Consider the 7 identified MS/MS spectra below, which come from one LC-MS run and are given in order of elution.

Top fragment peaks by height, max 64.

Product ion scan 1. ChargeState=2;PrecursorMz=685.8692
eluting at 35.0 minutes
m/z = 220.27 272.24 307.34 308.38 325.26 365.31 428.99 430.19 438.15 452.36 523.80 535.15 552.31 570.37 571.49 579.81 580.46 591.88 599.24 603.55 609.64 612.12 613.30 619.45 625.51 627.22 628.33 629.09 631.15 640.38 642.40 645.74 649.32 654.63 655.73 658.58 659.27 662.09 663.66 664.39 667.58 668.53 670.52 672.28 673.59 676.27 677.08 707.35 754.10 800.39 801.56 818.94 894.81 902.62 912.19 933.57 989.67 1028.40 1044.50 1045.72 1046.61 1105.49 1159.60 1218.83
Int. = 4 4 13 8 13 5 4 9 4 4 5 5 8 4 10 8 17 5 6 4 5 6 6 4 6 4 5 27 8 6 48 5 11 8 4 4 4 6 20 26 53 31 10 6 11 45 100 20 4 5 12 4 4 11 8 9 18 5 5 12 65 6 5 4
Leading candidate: NPLGSTHPEATLK[Label:13C(6)]
Confidence: very strong
Elemental formula: C53[13C]6H97N17O20
Theoretical neutral mass: 1369.7297 Da
Error: -4.3 ppm
Bonds covered: 10 of 12
Neutral mass: 1369.724 Da
Residues whose order the peaks leave open: P8-E9, A10-T11
Peak identities: {"307.34": "b3-H2O", "325.26": "b3", "365.31": "b4-NH3", "452.36": "b5-NH3", "552.31": "b6-H2O", "570.37": "b6", "571.49": "y11-H2O(2+)", "580.46": "y11(2+)", "629.09": "y12(2+)", "664.39": "y6", "677.08": "p-H2O(2+)", "707.35": "b7", "801.56": "y7", "902.62": "y8", "933.57": "b9", "989.67": "y9", "1046.61": "y10", "1105.49": "b11", "1218.83": "b12"}

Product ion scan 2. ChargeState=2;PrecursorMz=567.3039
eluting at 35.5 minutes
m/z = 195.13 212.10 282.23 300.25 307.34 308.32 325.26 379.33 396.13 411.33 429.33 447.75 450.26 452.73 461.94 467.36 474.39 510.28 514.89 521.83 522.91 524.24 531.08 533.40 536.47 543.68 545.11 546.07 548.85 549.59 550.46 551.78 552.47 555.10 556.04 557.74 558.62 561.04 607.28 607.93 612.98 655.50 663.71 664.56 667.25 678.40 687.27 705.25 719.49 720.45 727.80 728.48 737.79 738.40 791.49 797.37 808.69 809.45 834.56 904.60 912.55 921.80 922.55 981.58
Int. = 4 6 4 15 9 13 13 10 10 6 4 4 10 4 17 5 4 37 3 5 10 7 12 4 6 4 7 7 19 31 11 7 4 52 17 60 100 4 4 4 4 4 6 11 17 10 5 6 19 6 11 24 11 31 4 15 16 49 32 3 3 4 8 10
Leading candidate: NPLAATHEFK[Label:13C(6)]
Confidence: very strong
Elemental formula: C45[13C]6H78N14O15
Theoretical neutral mass: 1132.5972 Da
Error: -3.5 ppm
Bonds covered: 8 of 9
Neutral mass: 1132.593 Da
Residues whose order the peaks leave open: T6-H7
Peak identities: {"195.13": "b2-NH3", "212.10": "b2", "282.23": "y2-H2O", "300.25": "y2", "307.34": "b3-H2O", "308.32": "b3-NH3", "325.26": "b3", "379.33": "b4-NH3", "396.13": "b4", "411.33": "y3-H2O", "429.33": "y3", "450.26": "b5-NH3", "461.94": "y8(2+)", "467.36": "b5", "510.28": "y9(2+)", "558.62": "p-H2O(2+)", "667.25": "y5", "738.40": "y6", "791.49": "y7-H2O", "809.45": "y7", "834.56": "b8", "904.60": "y8-H2O", "922.55": "y8", "981.58": "b9"}

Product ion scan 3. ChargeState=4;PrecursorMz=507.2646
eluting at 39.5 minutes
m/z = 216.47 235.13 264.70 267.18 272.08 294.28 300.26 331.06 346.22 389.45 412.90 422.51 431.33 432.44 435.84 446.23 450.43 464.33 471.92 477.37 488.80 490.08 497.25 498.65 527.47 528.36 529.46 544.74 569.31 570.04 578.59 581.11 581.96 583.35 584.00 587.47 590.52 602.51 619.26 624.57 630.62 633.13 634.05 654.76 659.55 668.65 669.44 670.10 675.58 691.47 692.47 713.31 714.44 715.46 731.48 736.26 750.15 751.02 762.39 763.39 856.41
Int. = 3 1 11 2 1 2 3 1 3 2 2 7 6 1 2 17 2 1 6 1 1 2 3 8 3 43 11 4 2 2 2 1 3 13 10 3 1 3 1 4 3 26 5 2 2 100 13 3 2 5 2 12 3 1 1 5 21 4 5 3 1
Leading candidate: HEEHER[Label:13C(6)]PPFVAYPHLR[Label:13C(6)]
Confidence: very strong
Elemental formula: C80[13C]12H132N28O24
Theoretical neutral mass: 2025.0372 Da
Error: -3.9 ppm
Bonds covered: 4 of 15
Neutral mass: 2025.029 Da
Residues whose order the peaks leave open: H1-F9, P13-R16
Peak identities: {"264.70": "y4(2+)", "446.23": "b11(3+)", "528.36": "y4", "529.46": "y4+i", "583.35": "b9(2+)", "633.13": "b10(2+)", "668.65": "b11(2+)", "691.47": "y5", "692.47": "y5+i", "750.15": "b12(2+)", "762.39": "y6", "763.39": "y6+i"}

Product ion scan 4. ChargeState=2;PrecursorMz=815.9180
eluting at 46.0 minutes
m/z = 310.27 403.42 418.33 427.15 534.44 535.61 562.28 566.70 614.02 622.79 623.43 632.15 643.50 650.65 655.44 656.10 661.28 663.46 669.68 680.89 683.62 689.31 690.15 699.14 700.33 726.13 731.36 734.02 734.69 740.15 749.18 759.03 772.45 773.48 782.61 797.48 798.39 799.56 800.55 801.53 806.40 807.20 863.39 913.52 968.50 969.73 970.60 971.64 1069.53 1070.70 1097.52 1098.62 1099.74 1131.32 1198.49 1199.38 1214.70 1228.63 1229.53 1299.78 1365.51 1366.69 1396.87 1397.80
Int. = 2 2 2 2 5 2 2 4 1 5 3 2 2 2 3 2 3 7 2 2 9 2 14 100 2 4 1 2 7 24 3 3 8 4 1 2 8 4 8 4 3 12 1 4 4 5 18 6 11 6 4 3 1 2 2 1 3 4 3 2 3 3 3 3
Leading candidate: YAPTEVGLHEMHIK[Label:13C(6)]
Confidence: very strong
Elemental formula: C67[13C]6H113N19O21S
Theoretical neutral mass: 1629.8280 Da
Error: -4.0 ppm
Bonds covered: 11 of 13
Neutral mass: 1629.821 Da
Residues whose order the peaks leave open: P3-E5
Peak identities: {"403.42": "y3", "661.28": "b6", "663.46": "y5", "683.62": "b12(2+)", "690.15": "y12-H2O(2+)", "699.14": "y12(2+)", "734.69": "y13(2+)", "740.15": "b13(2+)", "800.55": "y6", "801.53": "y6+i", "807.20": "p-H2O(2+)", "913.52": "y7", "968.50": "b9", "970.60": "y8", "971.64": "y8+i", "1069.53": "y9", "1070.70": "y9+i", "1097.52": "b10", "1098.62": "b10+i", "1228.63": "b11", "1229.53": "b11+i", "1365.51": "b12", "1366.69": "b12+i", "1396.87": "y12", "1397.80": "y12+i"}

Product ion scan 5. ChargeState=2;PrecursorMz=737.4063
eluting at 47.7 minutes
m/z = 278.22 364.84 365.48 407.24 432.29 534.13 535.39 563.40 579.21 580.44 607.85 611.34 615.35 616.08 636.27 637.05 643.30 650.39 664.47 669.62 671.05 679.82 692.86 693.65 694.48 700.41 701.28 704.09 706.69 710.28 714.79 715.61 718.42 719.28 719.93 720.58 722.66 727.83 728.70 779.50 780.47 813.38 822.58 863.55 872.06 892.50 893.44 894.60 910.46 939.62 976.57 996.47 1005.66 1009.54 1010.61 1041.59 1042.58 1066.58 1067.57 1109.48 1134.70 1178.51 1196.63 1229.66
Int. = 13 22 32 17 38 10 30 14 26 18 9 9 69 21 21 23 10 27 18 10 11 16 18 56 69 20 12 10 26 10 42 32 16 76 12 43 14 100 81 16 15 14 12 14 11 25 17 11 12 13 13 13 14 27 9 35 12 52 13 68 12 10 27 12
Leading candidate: AAVQQLQAEGLSPR[Label:13C(6)]
Confidence: very strong
Elemental formula: C56[13C]6H106N20O21
Theoretical neutral mass: 1472.8043 Da
Error: -4.2 ppm
Bonds covered: 7 of 13
Neutral mass: 1472.798 Da
Residues whose order the peaks leave open: A1-Q5, Q7-A8, P13-R14
Peak identities: {"278.22": "y2", "365.48": "y3", "432.29": "y8(2+)", "535.39": "y5", "611.34": "b6", "664.47": "y6", "718.42": "y7-NH3", "863.55": "y8", "939.62": "b9", "976.57": "y9", "996.47": "b10", "1109.48": "b11", "1178.51": "b12-H2O", "1196.63": "b12"}

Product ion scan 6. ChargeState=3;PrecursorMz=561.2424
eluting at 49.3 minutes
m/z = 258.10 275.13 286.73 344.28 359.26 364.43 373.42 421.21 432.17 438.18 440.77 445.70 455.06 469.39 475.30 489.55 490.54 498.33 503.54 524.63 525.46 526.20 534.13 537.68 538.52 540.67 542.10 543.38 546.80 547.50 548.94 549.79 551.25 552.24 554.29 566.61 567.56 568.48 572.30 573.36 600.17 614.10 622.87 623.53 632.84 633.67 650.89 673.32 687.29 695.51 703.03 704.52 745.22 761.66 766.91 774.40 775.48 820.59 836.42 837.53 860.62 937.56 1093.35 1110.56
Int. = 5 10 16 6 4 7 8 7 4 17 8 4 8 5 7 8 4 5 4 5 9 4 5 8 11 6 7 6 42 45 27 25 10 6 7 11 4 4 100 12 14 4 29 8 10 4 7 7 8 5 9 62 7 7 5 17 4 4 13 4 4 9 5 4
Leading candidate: C[Carbamidomethyl]NYLGHYSDPMYR[Label:13C(6)]
Confidence: very strong
Elemental formula: C67[13C]6H102N20O22S2
Theoretical neutral mass: 1680.7120 Da
Error: -4.0 ppm
Bonds covered: 10 of 12
Neutral mass: 1680.705 Da
Residues whose order the peaks leave open: C1-N2, Y12-R13
Peak identities: {"258.10": "b2-NH3", "275.13": "b2", "286.73": "y4(2+)", "344.28": "y2", "373.42": "b6(2+)", "421.21": "b3-NH3", "438.18": "b3", "455.06": "b7(2+)", "469.39": "y7(2+)", "475.30": "y3", "498.33": "b8(2+)", "537.68": "y8(2+)", "546.80": "b9-H2O(2+)", "551.25": "b4", "554.29": "y4-H2O", "566.61": "y9(2+)", "572.30": "y4", "573.36": "y4+i", "622.87": "y10(2+)", "687.29": "y5", "704.52": "y11(2+)", "774.40": "y6", "775.48": "y6+i", "937.56": "y7", "1110.56": "b9"}

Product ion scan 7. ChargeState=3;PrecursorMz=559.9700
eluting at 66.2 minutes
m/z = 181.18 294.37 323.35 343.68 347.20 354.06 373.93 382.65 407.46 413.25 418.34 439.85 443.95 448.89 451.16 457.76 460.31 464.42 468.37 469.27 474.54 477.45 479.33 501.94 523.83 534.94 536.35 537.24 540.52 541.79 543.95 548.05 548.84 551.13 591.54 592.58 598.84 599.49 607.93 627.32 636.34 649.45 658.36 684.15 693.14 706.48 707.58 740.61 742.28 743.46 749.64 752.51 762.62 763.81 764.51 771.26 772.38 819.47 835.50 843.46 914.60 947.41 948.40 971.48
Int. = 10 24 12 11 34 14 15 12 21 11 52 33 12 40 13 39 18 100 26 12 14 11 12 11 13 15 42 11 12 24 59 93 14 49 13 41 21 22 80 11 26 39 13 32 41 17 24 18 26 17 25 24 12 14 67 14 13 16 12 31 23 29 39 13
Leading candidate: SSGLHFLTAGDQGILR[Label:13C(6)]
Confidence: very strong
Elemental formula: C67[13C]6H118N22O23
Theoretical neutral mass: 1676.8941 Da
Error: -3.6 ppm
Bonds covered: 10 of 15
Neutral mass: 1676.888 Da
Residues whose order the peaks leave open: G3-L7
Peak identities: {"181.18": "y1", "294.37": "y2", "407.46": "y3", "418.34": "y8(2+)", "448.89": "b9-H2O(2+)", "457.76": "b9(2+)", "464.42": "y4", "534.94": "b11-H2O(2+)", "543.95": "b11(2+)", "592.58": "y5", "598.84": "y11(2+) or b12-H2O(2+)", "607.93": "b12(2+)", "636.34": "b13(2+)", "684.15": "b14-H2O(2+)", "693.14": "b14(2+)", "707.58": "y6", "740.61": "b15-H2O(2+)", "742.28": "b7", "749.64": "b15(2+)", "752.51": "y14(2+)", "764.51": "y7", "835.50": "y8", "843.46": "b8", "914.60": "b9", "971.48": "b10"}

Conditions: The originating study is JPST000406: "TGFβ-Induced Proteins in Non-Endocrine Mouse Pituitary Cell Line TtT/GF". Sample origin: Mus musculus. The sample: strain: TtT/GF; material: cultured cells; silac mix: vehicle (light) and TGFβ (heavy); fraction: fraction 13. Enzymatic digestion was performed using trypsin. MS used: LTQ Orbitrap. MS2 resolution: low (0.5 m/z tolerance).